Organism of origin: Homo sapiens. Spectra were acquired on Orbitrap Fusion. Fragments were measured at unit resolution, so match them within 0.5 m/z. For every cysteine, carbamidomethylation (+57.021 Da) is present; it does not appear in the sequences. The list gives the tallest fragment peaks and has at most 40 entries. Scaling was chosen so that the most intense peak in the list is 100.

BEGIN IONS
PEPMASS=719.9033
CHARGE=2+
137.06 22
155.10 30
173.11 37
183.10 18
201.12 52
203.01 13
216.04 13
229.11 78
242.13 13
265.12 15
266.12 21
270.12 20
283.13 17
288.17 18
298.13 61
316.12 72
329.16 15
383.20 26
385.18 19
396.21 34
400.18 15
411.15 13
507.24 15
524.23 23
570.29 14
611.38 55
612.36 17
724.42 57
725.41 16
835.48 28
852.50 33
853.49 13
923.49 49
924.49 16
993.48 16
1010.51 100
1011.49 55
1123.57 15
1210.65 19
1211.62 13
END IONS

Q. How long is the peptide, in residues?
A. Length: 13 residues.

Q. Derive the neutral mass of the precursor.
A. Multiplying (m/z − 1.00728) by 2 gives a neutral mass of 1437.792 Da.

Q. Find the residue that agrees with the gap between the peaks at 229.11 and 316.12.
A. Gap of 87.01 observed, consistent with residue mass 87.03 for serine (S).

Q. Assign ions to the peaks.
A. 137.06 [y1-H2O], 155.10 [y1], 201.12 [a2], 229.11 [b2], 265.12 [y2-H2O], 266.12 [y2-NH3], 283.13 [y2], 288.17 [a3], 298.13 [b3-H2O], 316.12 [b3], 396.21 [y3], 411.15 [b4-H2O], 507.24 [y4-NH3], 524.23 [y4], 611.38 [y5], 612.36 [y5 isotope], 724.42 [y6], 725.41 [y6 isotope], 835.48 [y7-NH3], 852.50 [y7], 853.49 [y7 isotope], 923.49 [y8], 924.49 [y8 isotope], 993.48 [y9-NH3], 1010.51 [y9], 1011.49 [y9 isotope], 1123.57 [y10], 1210.65 [y11], 1211.62 [y11 isotope]

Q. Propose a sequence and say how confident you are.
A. IDSLSAQLSQLQK[+8.0142] (99%)

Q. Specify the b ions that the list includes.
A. b2 and b3.